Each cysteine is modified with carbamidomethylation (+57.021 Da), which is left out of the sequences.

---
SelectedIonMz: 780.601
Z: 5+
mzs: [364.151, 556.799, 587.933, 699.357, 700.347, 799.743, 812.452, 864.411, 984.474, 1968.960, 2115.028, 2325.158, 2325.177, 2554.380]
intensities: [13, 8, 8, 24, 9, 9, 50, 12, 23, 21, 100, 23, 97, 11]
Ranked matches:
* GKDVIGELIQSTFDAPLFGALVTVRSEKGDDEGGSYK [uncertain, 60%]
Measured neutral mass: 3897.969 Da
Peak assignments: 364.151 int. TFD; 699.357 b7; 812.452 b8; 984.474 y19++; 2115.028 y20; 2325.177 y22

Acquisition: Taxon: Nitrososphaera viennensis EN76. Conditions of this sample: strain: EN76; material: cells; treatment: copper limitation (TETA chelator); time: 13 days; extract: TRIzol protein extract. The peptides result from digestion with trypsin. Measurements were performed with Q Exactive Plus as the instrument. The peak lists were processed by MaxQuant, which moves fragments of known charge to their 1+ m/z.